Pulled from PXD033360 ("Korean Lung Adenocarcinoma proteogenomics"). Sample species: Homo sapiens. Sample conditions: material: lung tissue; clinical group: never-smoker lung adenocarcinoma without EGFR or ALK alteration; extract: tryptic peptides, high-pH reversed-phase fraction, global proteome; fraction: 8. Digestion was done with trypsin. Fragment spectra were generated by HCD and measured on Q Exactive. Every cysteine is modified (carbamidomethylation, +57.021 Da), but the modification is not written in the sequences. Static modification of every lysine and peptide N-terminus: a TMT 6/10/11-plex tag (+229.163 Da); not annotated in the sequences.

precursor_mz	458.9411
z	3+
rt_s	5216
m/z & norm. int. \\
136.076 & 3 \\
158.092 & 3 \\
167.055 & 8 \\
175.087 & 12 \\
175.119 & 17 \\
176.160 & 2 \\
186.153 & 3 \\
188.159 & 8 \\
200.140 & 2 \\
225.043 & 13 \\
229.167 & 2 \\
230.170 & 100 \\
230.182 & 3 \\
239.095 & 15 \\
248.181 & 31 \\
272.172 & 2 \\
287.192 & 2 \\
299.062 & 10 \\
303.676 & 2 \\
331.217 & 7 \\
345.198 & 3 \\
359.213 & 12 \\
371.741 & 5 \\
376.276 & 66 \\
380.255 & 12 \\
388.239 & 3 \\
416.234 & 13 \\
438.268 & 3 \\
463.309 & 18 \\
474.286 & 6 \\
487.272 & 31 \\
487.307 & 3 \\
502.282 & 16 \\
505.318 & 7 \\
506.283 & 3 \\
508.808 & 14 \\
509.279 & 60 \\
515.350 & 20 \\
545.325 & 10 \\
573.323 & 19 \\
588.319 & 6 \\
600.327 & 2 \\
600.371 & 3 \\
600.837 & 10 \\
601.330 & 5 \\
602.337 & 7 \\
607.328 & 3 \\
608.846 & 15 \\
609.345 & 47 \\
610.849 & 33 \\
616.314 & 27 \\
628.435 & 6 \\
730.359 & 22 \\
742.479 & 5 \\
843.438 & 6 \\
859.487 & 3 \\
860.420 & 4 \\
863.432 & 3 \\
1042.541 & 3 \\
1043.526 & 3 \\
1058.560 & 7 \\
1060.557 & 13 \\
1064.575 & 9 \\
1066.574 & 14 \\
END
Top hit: EGAENLRK (confident)
PTMs: only the fixed ones; Elemental formula: C53[13C]8H105N15[15N]2O18; Monoisotopic mass: 1373.8033 Da; Bond coverage: 7 of 7; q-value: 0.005
Peak identities: whole tag (230.17), a1 (331.22), b1 (359.21), y4-NH3++ (371.74), y1 (376.28), y4++ (380.26), a2 (388.24), b2 (416.23), b3 (487.27), y7++ (508.81), y2-NH3 (515.35), a4 (588.32), b4 (616.31), y3-NH3 (628.44), b5 (730.36), y4-NH3 (742.48), b6 (843.44)